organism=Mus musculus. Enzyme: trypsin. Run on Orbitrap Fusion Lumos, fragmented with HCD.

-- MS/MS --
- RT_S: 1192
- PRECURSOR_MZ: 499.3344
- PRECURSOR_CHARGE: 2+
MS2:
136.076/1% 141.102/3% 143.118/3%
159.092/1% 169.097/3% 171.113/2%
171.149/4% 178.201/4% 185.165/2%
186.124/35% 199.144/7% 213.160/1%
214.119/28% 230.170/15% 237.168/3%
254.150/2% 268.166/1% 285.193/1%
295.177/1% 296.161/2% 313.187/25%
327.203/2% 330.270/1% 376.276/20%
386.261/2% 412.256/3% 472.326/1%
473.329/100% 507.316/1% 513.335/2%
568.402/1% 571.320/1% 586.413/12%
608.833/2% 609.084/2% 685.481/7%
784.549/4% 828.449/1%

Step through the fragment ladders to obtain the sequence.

For the precursor at m/z 499.3344 in charge state 2+, the neutral mass is 996.654 Da.

y series, C-terminal residue first, counted from water plus a proton (19.018):
y1 376.276: +357.258 = K(+229.16)
y2 473.329: +97.053 = P
y3 586.413: +113.084 = L/I
y4 685.481: +99.068 = V
y5 784.549: +99.068 = V
Gap between the last y ion and the whole peptide (MH+): 213.11 = a gap that could be G + R, or N + V

b fragments, read from the N-terminus, starting with one proton (1.007):
b2 214.119: +213.112 = a gap that could be G + R, or N + V
b3 313.187: +99.068 = V
b4 412.256: +99.069 = V
Beyond the last b ion, up to the whole peptide (MH+, less water): 567.39 = a gap, not read here

Putting the steps together: [213.112 Da]VVLPK[TMT6plex]. This is not a full sequence. Mass does not tell L from I, so L stands for either.

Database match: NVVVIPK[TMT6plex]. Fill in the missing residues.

NV weighs 213.111, for the gap of 213.112.
Whole peptide: calculated 996.653 Da, measured 996.654.

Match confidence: near certain, 98%
Ions assigned: 171.15 int(VV-CO) | 185.17 int(VI-CO) | 186.12 a2 | 199.14 int(VV) | 213.16 int(VI) | 214.12 b2 | 230.17 whole tag | 285.19 a3 | 295.18 b3-H2O | 296.16 b3-NH3 | 313.19 b3 | 376.28 y1 | 412.26 b4 | 473.33 y2 | 568.40 y3-H2O | 586.41 y3 | 685.48 y4 | 784.55 y5